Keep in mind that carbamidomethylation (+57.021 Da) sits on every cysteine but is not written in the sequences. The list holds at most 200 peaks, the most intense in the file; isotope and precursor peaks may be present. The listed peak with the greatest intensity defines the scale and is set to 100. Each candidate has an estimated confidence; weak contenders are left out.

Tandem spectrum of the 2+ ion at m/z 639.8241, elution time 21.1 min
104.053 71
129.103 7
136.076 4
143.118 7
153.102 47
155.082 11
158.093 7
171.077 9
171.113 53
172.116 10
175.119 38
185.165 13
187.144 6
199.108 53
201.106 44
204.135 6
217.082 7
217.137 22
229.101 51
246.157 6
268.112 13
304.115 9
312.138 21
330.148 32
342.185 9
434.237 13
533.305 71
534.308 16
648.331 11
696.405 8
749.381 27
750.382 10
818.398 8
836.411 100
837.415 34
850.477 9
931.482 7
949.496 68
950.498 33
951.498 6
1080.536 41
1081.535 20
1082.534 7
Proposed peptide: TPMLSTDVSTAR [very strong]
Theoretical neutral mass: 1277.6286 Da; Bonds covered: 9 of 11; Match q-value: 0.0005; Protein: Tenascin (Tnc, Q80YX1); Position in protein: 1335-1346; Protein's organism: Mus musculus; Precursor neutral mass: 1277.634 Da
Ion assignments:
immonium M 104.053
y1-NH3 158.093
a2 171.113
a2 isotope 172.116
y1 175.119
b2 199.108
internal-PM-CO 201.106
internal-TD 217.082
internal-PM 229.101
y2 246.157
internal-STD 304.115
b3-H2O 312.138
b3 330.148
internal-PML 342.185
y4 434.237
y5 533.305
y5 isotope 534.308
y6 648.331
y7 749.381
y7 isotope 750.382
y8-H2O 818.398
y8 836.411
y8 isotope 837.415
y9-H2O 931.482
y9 949.496
y9 isotope 950.498
y9 2nd isotope 951.498
y10 1080.536
y10 isotope 1081.535
y10 2nd isotope 1082.534

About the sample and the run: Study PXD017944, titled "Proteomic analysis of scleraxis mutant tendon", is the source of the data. The sample material stems from Mus musculus. Sample conditions: material: plantaris tendon; genotype: scleraxis mutant; treatment: mechanical overload; time: 7 days overload; extract: 4 M guanidine-HCl soluble fraction. Digested with trypsin. MS used: Q Exactive.